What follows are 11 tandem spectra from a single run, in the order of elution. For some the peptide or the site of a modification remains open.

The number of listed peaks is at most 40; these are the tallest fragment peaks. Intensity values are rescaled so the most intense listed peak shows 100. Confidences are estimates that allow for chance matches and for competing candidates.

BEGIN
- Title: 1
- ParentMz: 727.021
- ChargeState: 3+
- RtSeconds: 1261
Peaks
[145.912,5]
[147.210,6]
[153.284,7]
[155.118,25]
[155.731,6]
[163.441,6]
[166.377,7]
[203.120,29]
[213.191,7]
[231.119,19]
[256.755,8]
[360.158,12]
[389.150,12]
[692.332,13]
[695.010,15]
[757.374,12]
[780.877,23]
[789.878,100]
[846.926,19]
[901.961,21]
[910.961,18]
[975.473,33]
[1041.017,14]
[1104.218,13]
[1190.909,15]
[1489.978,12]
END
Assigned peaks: a2 at 203.120 | b2 at 231.119 | b3 at 360.158 | internal MEQ at 389.150 | y16-H2O++ at 780.877 | y16++ at 789.878
Putative peptide: VMEQLPGHHGATGTGGVHHEK
Chance of being right: 60%

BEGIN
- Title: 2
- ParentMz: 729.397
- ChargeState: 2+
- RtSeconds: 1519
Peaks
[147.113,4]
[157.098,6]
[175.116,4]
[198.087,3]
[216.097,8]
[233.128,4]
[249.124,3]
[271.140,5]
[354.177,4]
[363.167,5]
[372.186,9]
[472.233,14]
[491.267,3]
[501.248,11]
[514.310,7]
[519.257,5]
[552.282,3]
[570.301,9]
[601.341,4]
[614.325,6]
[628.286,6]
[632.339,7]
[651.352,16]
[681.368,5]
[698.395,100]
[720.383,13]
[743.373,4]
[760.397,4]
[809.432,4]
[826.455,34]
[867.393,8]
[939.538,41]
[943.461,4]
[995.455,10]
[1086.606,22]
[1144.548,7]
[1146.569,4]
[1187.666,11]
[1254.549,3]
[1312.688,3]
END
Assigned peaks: y1 at 147.113 | b2 at 157.098 | internal NT-H2O at 198.087 | internal NT at 216.097 | internal TF at 249.124 | b3 at 271.140 | b4-H2O at 354.177 | internal NTF at 363.167 | b4 at 372.186 | b5-H2O at 501.248 | y4 at 514.310 | b5 at 519.257 | y5 at 601.341 | b6-H2O at 614.325 | b6 at 632.339 | y11++ at 651.352 | y6-NH3 at 681.368 | y6 at 698.395 | b7-NH3 at 743.373 | b7 at 760.397 | y7-NH3 at 809.432 | y7 at 826.455 | y8 at 939.538 | y9 at 1086.606 | y10 at 1187.666
Putative peptide: GVNTFLQPSPNRK
Chance of being right: 99%

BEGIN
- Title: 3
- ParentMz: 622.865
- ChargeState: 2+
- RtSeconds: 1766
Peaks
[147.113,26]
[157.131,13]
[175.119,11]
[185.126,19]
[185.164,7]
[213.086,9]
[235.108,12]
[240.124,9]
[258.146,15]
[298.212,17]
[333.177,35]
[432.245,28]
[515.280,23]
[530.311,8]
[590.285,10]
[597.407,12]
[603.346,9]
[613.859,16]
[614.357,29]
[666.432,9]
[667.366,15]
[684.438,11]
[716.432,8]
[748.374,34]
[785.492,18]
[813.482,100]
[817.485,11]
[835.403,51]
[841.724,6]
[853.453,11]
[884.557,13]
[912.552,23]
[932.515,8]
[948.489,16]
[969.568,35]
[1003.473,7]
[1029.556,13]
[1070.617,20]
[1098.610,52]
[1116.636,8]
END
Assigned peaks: y1 at 147.113 | y2-H2O at 258.146 | y3 at 333.177 | y4 at 432.245 | b5 at 597.407 | precursor-H2O++ at 613.859 | precursor-NH3++ at 614.357 | b6-H2O at 666.432 | b6 at 684.438 | a7 at 785.492 | b7 at 813.482 | a8 at 884.557 | b8 at 912.552 | b9 at 969.568 | y10-H2O at 1070.617 | b10 at 1098.610
Putative peptide: RLTILSEVGEK
Chance of being right: 99%

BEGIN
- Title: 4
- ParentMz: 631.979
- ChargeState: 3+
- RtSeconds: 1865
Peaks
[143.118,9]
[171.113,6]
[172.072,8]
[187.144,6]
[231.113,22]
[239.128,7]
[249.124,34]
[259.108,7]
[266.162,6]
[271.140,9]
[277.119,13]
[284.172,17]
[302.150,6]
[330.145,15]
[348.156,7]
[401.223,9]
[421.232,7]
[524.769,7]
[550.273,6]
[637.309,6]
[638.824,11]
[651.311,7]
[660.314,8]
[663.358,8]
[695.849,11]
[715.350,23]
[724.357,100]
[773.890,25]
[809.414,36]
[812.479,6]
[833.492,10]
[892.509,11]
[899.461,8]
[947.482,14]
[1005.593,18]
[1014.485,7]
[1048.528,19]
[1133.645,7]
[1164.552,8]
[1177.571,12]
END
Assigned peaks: internal AV-CO at 143.118 | internal AV at 171.113 | internal GN at 172.072 | a2 at 249.124 | b2-H2O at 259.108 | y2-H2O at 266.162 | internal VGN at 271.140 | b2 at 277.119 | y2 at 284.172 | b3-H2O at 330.145 | b3 at 348.156 | y3 at 421.232 | y8++ at 524.769 | y4 at 550.273 | y10++ at 638.824 | y5 at 663.358 | y11++ at 695.849 | y12-H2O++ at 715.350 | y12++ at 724.357 | y13++ at 773.890 | y14++ at 809.414 | y7 at 947.482 | y8 at 1048.528 | y9 at 1177.571
Putative peptide: EFAVGNVETHFIEHHK
Chance of being right: 99%

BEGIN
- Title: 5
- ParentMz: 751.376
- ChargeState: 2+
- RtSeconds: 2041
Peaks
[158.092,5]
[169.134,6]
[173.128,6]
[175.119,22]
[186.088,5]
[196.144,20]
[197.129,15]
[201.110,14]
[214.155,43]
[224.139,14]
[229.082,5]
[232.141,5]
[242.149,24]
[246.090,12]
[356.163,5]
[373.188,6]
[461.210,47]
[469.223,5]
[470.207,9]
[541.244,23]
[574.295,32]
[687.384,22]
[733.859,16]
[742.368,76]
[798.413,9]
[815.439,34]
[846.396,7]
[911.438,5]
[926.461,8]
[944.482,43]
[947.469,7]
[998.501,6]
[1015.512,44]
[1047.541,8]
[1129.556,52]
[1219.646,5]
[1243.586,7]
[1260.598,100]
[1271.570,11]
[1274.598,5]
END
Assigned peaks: y1-NH3 at 158.092 | y1 at 175.119 | internal NA at 186.088 | a2 at 214.155 | b2-H2O at 224.139 | b2 at 242.149 | internal MN at 246.090 | b3-NH3 at 356.163 | b3 at 373.188 | y4 at 461.210 | b4-H2O at 469.223 | b4-NH3 at 470.207 | b5-NH3 at 541.244 | y5 at 574.295 | y6 at 687.384 | precursor-H2O++ at 742.368 | y7-NH3 at 798.413 | y7 at 815.439 | b8-NH3 at 911.438 | y8-H2O at 926.461 | y8 at 944.482 | y9-NH3 at 998.501 | y9 at 1015.512 | y10 at 1129.556 | y11-NH3 at 1243.586 | y11 at 1260.598
Putative peptide: QIMNAEQLLGNDR
Chance of being right: 99%

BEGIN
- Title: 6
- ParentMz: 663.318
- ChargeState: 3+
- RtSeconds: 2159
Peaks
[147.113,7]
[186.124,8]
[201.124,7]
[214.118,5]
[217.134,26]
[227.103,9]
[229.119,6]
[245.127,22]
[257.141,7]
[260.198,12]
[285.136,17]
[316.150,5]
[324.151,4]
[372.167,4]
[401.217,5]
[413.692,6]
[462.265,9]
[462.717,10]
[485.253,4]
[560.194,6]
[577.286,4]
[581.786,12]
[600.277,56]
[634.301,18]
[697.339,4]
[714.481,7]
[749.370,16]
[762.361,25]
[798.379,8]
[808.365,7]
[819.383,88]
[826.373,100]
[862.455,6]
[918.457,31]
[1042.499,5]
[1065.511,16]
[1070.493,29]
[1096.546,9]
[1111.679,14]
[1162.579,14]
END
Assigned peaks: y1 at 147.113 | internal SL at 201.124 | internal VGG at 214.118 | internal PF-CO at 217.134 | internal PE at 227.103 | internal LD at 229.119 | internal PF at 245.127 | a2 at 257.141 | y2 at 260.198 | b2 at 285.136 | internal SLD at 316.150 | b3 at 372.167 | internal PFVG at 401.217 | b7++ at 413.692 | y4 at 462.265 | b4 at 485.253 | y5 at 577.286 | y12++ at 581.786 | b5 at 600.277 | y6 at 634.301 | b6 at 697.339 | y8 at 762.361 | a7 at 798.379 | b7-H2O at 808.365 | y9 at 819.383 | b7 at 826.373 | y10 at 918.457 | a9 at 1042.499 | y11 at 1065.511 | b9 at 1070.493 | y12 at 1162.579
Putative peptide: HFSLDPEPFVGGAGDSDIK
Chance of being right: 99%

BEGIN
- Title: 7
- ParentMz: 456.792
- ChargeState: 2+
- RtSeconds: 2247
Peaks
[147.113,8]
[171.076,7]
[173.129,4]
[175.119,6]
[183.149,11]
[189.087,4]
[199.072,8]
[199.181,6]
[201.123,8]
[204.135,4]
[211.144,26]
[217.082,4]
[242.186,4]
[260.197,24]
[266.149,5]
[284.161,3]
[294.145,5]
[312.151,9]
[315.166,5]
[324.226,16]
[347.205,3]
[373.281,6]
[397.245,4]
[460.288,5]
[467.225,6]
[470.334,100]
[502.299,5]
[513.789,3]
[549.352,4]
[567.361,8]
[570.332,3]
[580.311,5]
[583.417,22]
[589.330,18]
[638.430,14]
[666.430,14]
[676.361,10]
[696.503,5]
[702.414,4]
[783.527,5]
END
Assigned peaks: y1 at 147.113 | internal SL-CO at 173.129 | internal LP-CO at 183.149 | a2 at 189.087 | b2-H2O at 199.072 | internal SL at 201.123 | internal LP at 211.144 | b2 at 217.082 | y2-H2O at 242.186 | y2 at 260.197 | b3-H2O at 312.151 | internal LLP at 324.226 | y3 at 373.281 | y4 at 470.334 | y5 at 583.417 | y6 at 696.503 | y7 at 783.527
Putative peptide: ESLLPLLK
Chance of being right: 99%

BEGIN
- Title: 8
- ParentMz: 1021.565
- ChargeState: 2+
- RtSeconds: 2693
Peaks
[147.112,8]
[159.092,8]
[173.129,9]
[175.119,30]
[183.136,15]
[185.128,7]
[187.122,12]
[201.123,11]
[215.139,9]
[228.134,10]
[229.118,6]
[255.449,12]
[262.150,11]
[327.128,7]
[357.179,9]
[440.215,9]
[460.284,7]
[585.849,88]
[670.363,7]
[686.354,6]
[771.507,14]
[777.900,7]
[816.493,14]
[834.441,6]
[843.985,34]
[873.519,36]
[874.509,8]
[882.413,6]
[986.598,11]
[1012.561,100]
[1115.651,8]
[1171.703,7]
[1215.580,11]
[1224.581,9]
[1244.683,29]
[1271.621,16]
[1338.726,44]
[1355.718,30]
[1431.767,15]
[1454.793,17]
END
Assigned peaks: internal LS-CO at 173.129 | y1 at 175.119 | internal LA at 185.128 | internal LS at 201.123 | internal TL at 215.139 | b2 at 228.134 | internal EV at 229.118 | y2 at 262.150 | b3 at 357.179 | b4-H2O at 440.215 | y10++ at 585.849 | y7 at 771.507 | precursor-H2O++ at 1012.561 | b11 at 1271.621 | y12-NH3 at 1355.718 | y13-NH3 at 1454.793
Putative peptide: LNETLVSDRNEVLALLSR
Chance of being right: 90%

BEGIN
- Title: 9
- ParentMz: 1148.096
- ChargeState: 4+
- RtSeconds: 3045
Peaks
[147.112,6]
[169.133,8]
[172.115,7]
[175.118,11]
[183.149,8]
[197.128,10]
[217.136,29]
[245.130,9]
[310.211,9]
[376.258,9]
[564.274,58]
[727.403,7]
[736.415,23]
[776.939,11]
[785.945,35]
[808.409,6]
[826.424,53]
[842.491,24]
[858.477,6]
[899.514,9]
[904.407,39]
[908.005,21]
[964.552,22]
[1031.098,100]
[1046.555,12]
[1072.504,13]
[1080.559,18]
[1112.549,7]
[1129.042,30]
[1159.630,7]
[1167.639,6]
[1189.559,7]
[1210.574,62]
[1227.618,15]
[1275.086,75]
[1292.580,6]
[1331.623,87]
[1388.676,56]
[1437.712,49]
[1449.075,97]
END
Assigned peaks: internal PV-CO at 169.133 | y1 at 175.118 | internal PV at 197.128 | a2 at 217.136 | b2 at 245.130 | internal IPV at 310.211 | y4 at 564.274 | b16++ at 858.477 | b17-NH3++ at 899.514 | y7 at 904.407 | b17++ at 908.005 | b18++ at 964.552 | y17++ at 1072.504 | y9-H2O at 1112.549 | y18++ at 1129.042 | y19++ at 1210.574 | y10 at 1227.618 | y20++ at 1275.086 | y21++ at 1331.623 | y23++ at 1437.712 | y37+++ at 1449.075
Putative peptide: MIPVLVHNGKPISESLVILEYIDETWRDNPILPQDPYER
Chance of being right: 90%

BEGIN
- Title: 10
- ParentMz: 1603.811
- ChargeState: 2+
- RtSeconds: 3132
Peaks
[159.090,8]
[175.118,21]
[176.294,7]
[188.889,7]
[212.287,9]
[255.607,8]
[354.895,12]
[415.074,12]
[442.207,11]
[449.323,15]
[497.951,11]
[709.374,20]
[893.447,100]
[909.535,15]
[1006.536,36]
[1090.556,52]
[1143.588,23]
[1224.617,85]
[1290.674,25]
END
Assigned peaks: imm. W at 159.090 | y1 at 175.118 | b4-H2O at 442.207 | y6 at 709.374 | y8 at 893.447 | y9 at 1006.536 | y10 at 1143.588 | y22++ at 1224.617 | y11 at 1290.674
Putative peptide: VMQTWLPASTALLEMMIFHLPSPHTAQR
Chance of being right: 90%

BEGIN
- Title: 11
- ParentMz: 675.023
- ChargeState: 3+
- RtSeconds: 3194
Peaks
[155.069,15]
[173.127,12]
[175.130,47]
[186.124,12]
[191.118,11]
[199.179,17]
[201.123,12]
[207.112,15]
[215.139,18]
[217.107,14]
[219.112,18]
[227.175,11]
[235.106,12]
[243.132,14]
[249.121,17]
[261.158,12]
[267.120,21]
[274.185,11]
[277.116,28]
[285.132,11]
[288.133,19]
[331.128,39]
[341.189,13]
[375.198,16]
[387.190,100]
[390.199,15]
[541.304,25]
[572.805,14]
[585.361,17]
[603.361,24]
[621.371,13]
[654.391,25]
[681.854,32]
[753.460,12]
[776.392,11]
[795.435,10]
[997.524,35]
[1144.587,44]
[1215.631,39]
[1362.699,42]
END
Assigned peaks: b3-H2O at 288.133 | y3 at 341.189 | internal FEL at 390.199 | y5 at 541.304 | y10++ at 572.805 | y6 at 654.391 | y12++ at 681.854 | y7 at 753.460 | y9 at 997.524 | y10 at 1144.587 | y11 at 1215.631 | y12 at 1362.699
Putative peptide: ASFELIFAFDEVISLGHK
Chance of being right: 90%

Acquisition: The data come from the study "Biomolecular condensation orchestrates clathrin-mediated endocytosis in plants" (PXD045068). Taxon: Arabidopsis thaliana. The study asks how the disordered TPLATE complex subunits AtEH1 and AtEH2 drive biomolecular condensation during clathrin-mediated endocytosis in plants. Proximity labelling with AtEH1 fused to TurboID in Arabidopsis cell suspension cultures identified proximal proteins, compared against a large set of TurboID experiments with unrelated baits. Conditions of this sample: strain: PSB-D; material: cell suspension culture. Proteins were digested with trypsin. MS used: Q Exactive.